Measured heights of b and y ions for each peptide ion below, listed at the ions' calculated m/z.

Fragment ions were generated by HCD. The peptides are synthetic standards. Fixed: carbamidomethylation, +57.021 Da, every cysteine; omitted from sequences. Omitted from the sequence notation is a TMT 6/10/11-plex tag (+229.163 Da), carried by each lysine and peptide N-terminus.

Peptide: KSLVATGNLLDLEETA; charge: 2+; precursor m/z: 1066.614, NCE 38
191.103 5 y2
587.428 9 b1
615.385 100 b8 2+
671.927 41 b9 2+
674.460 6 b2
728.469 10 b10 2+
785.982 60 b11 2+
787.544 10 b3
842.524 3 b12 2+
886.613 13 b4
907.045 3 b13 2+
957.650 8 b5
1058.697 4 b6
1115.719 2 b7
1229.762 10 b8
1342.846 3 b9
1570.957 2 b11

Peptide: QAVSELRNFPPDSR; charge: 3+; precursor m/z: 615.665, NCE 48
120.081 21 imm F
175.119 41 y1
262.151 100 y2
286.145 2 y5 2+
358.229 22 b1
377.178 2 y3
429.266 24 b2
474.231 5 y4
507.301 6 b7 2+
528.334 15 b3
551.294 1 y9 2+
564.322 6 b8 2+
571.283 8 y5
615.366 12 b4
637.856 1 b9 2+
718.352 2 y6
744.409 11 b5
832.395 1 y7
857.493 2 b6

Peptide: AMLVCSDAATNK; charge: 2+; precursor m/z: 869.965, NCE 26
301.207 39 b1
376.276 36 y1
432.248 57 b2
490.319 24 y2
545.332 77 b3
591.366 28 y3
644.400 98 b4
662.403 25 y4
733.441 97 y5
804.431 33 b5
848.468 30 y6
891.463 11 b6
935.500 38 y7
1006.490 85 b7
1077.527 22 b8
1095.530 100 y8
1148.564 22 b9
1194.599 55 y9
1249.612 13 b10
1307.683 31 y10
1363.655 17 b11
1438.723 32 y11

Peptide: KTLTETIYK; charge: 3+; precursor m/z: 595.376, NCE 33
270.173 2 y2 2+
294.218 9 b1 2+
326.715 2 y3 2+
344.742 24 b2 2+
376.276 33 y1
401.284 49 b3 2+
451.807 33 b4 2+
516.329 72 b5 2+
539.339 88 y2
566.853 100 b6 2+
587.428 4 b1
623.395 55 b7 2+
652.423 24 y3
688.476 2 b2
704.926 11 b8 2+
753.471 25 y4
801.560 3 b3
882.513 11 y5
902.608 2 b4
983.561 13 y6
1031.650 3 b5
1096.645 3 y7
1132.698 5 b6
1197.693 3 y8
1245.782 3 b7

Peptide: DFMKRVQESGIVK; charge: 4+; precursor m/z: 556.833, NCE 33
238.176 4 y2 2+
345.197 57 b1
376.276 100 y1
379.560 9 b5 3+
455.269 9 b7 3+
475.344 72 y2
490.786 19 b4 2+
492.266 11 b2
498.283 26 b8 3+
527.294 11 b9 3+
546.301 34 b10 3+
578.355 2 y11 3+
583.996 23 b11 3+
617.018 11 b12 3+
618.370 6 b6 2+
627.378 40 y12 3+
645.450 17 y4
732.482 15 y5
746.921 4 b8 2+
818.948 19 b10 2+
875.490 19 b11 2+
925.024 6 b12 2+

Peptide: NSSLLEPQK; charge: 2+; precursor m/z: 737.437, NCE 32
344.213 14 b1
376.276 30 y1
431.245 9 b2
504.334 4 y2
518.277 17 b3
601.387 100 y3
631.361 26 b4
730.430 22 y4
744.445 29 b5
843.514 15 y5
873.488 70 b6
956.598 7 y6
970.541 3 b7
1043.630 7 y7
1098.599 5 b8
1130.662 8 y8

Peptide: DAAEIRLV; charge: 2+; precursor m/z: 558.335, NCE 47
118.086 3 y1
231.170 14 y2
345.197 41 b1
387.271 8 y3
416.234 47 b2
443.253 7 b6 2+
487.271 70 b3
500.355 34 y4
616.314 100 b4
629.398 2 y5
700.435 3 y6
729.398 12 b5
771.472 25 y7

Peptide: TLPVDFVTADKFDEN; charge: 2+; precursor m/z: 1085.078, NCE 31
444.302 100 b2
640.423 11 b4
755.450 66 b5
823.482 12 b11 2+
881.457 34 y5
897.016 7 b12 2+
902.518 9 b6
954.530 33 b13 2+
996.484 8 y6
1001.587 9 b7
1019.051 6 b14 2+
1168.568 15 y8
1173.672 5 b9
1288.699 14 b10
1414.705 14 y10
1725.853 5 y13

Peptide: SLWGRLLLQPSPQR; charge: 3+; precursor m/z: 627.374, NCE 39
175.119 82 y1
200.619 1 y3 2+
244.135 4 y4 2+
292.661 7 y5 2+
303.178 2 y2
317.202 17 b1
400.230 19 y3
415.248 44 b5 2+
430.286 22 b2
471.790 9 b6 2+
487.262 9 y4
528.332 25 b7 2+
584.315 100 y5
584.874 38 b8 2+
604.367 3 y10 2+
616.366 25 b3
632.878 6 y11 2+
648.903 95 b9 2+
673.387 9 b4
697.430 12 b10 2+
712.374 23 y6
725.917 15 y12 2+
740.945 48 b11 2+
782.460 10 y13 2+
789.472 2 b12 2+
825.458 25 y7
853.501 21 b13 2+
938.542 13 y8
1051.626 13 y9
1055.656 2 b7
1168.740 3 b8
1296.799 4 b9

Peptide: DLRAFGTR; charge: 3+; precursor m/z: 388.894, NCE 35
175.119 18 y1
240.632 2 y4 2+
276.167 2 y2
307.695 11 b3 2+
333.188 15 y3
343.213 2 b4 2+
345.197 65 b1
354.201 3 y6 2+
410.743 100 y7 2+
416.748 2 b5 2+
445.258 4 b6 2+
458.281 5 b2
480.257 8 y4
495.782 2 b7 2+
551.294 10 y5

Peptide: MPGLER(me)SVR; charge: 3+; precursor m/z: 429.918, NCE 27
175.119 73 y1
266.172 62 y4 2+
274.187 6 y2
330.693 2 y5 2+
361.211 70 b1
387.235 4 y6 2+
415.746 2 y7 2+
464.272 100 y8 2+
507.784 29 b7 2+
515.285 80 b3
557.318 85 b8 2+
628.369 32 b4
757.412 22 b5

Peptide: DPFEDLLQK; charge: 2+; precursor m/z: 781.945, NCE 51
345.197 100 b1
376.276 24 y1
442.250 11 b2
504.334 11 y2
561.324 12 y7 2+
589.318 8 b3
617.418 5 y3
718.361 7 b4
730.502 2 y4
833.388 32 b5
845.529 1 y5
946.472 3 b6